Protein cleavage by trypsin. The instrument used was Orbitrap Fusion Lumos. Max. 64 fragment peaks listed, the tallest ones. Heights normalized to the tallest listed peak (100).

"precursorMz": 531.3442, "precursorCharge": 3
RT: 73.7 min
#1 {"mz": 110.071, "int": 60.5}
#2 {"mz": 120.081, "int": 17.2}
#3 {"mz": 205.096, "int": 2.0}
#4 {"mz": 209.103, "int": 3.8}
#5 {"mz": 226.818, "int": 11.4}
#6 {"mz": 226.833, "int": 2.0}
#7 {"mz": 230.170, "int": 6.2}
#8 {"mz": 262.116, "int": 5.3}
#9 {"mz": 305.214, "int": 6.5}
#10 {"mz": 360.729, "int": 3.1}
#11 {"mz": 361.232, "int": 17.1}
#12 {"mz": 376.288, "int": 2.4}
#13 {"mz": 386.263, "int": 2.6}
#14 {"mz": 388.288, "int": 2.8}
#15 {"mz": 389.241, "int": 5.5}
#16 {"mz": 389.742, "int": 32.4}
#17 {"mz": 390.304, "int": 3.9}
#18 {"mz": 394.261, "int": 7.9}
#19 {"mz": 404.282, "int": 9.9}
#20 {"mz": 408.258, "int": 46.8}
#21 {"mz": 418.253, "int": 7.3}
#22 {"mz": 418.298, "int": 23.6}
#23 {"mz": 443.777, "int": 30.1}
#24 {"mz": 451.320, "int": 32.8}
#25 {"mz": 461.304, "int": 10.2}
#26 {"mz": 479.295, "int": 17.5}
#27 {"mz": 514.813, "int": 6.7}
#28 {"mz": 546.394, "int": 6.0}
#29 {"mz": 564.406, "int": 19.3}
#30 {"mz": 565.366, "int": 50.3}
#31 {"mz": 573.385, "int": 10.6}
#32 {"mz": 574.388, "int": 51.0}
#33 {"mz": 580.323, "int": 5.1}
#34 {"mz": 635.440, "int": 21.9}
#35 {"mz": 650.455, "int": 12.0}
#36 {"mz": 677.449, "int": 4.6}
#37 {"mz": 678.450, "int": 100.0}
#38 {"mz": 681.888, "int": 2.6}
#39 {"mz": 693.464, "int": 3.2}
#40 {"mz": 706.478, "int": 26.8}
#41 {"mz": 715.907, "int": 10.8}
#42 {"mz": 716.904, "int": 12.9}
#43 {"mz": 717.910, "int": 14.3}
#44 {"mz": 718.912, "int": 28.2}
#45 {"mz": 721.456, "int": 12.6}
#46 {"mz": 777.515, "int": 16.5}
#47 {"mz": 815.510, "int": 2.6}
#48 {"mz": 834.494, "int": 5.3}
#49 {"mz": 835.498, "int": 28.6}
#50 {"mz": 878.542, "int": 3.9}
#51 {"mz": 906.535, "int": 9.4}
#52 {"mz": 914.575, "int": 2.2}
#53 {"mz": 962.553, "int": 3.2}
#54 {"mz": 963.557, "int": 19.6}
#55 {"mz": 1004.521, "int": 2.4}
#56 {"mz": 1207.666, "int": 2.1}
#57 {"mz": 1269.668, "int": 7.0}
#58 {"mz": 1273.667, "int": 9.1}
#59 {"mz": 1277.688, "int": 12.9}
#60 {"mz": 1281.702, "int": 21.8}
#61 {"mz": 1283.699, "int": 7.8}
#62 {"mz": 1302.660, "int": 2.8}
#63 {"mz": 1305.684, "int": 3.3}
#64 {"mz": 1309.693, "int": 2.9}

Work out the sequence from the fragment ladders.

Precursor m/z 531.3442, charge 3+, neutral mass 1591.011 Da.

y ladder (C-terminus first), start = water + proton (19.018):
y1 451.320: +432.302 = K(+304.21)
y2 564.406: +113.086 = L/I
y3 635.440: +71.034 = A
y4 706.478: +71.038 = A
y5 777.515: +71.037 = A
y6 914.575: +137.060 = H
Gap between the last y ion and the whole peptide (MH+): 677.44 = a gap, not read here

b series, read from the N-terminus, beginning at a proton (1.007):
b1 418.298: +417.291 = L/I with the terminal +304.21
b2 565.366: +147.068 = F
b3 678.450: +113.084 = L/I
b4 815.510: +137.060 = H

Match: (+304.21)-LFLHAAALK(+304.21), calculated mass 1591.011 Da. Caveat: nothing in these steps tells L from I.

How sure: 99%
Fragment matches:
110.07	immonium H
120.08	immonium F
209.10	internal-HA
305.21	whole tag
390.30	a1
408.26	b4 2+
418.30	b1
443.78	b5 2+
451.32	y1
479.30	b6 2+
514.81	b7 2+
546.39	y2-H2O
564.41	y2
565.37	b2
635.44	y3
650.46	a3
678.45	b3
706.48	y4
777.52	y5
815.51	b4
914.58	y6